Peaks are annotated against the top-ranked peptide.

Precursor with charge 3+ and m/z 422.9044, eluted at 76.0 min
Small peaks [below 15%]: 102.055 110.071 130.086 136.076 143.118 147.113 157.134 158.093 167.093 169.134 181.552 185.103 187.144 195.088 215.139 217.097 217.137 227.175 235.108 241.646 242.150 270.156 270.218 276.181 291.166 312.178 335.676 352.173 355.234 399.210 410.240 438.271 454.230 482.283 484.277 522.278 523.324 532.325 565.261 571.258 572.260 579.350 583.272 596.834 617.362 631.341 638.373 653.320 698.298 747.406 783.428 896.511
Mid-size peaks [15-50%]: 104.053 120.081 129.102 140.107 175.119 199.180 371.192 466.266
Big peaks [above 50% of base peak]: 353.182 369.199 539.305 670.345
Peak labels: {"353.18": "b3-H2O", "539.31": "y5", "369.20": "y3", "670.35": "y6", "175.12": "y1", "371.19": "b3", "466.27": "b4-H2O", "199.18": "internal-LI-CO", "104.05": "imm M", "482.28": "y4", "110.07": "imm H", "783.43": "y7", "484.28": "b4", "227.18": "internal-LI", "335.68": "y6^2", "242.15": "internal-GK[Propionyl]", "195.09": "internal-GH", "312.18": "y2", "352.17": "y3-NH3", "185.10": "y3^2", "270.16": "y5^2", "522.28": "y5-NH3", "579.35": "b5-H2O", "158.09": "y1-NH3", "896.51": "y8", "355.23": "internal-GK[Propionyl]L", "241.65": "y4^2", "102.06": "a1", "167.09": "internal-GH-CO", "653.32": "y6-NH3"}
Proposed peptide: EGK[Propionyl]LIMGIGHR [0.90]
Mods: propionylation on K3 | Calculated monoisotopic mass: 1265.6914 Da | Matched intensity: 67% | Bond coverage: 8 of 10 | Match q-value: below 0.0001 | Protein: ATP-citrate synthase (ACLY, P53396) | Species: Homo sapiens | Precursor neutral mass: 1265.691 Da | Residues whose order the peaks leave open: E1-K3

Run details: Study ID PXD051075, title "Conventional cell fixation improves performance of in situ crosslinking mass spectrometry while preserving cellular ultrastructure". Species listed for the study: Escherichia coli and Homo sapiens. Protein cleavage by trypsin. Run on Orbitrap Eclipse, fragmented with HCD.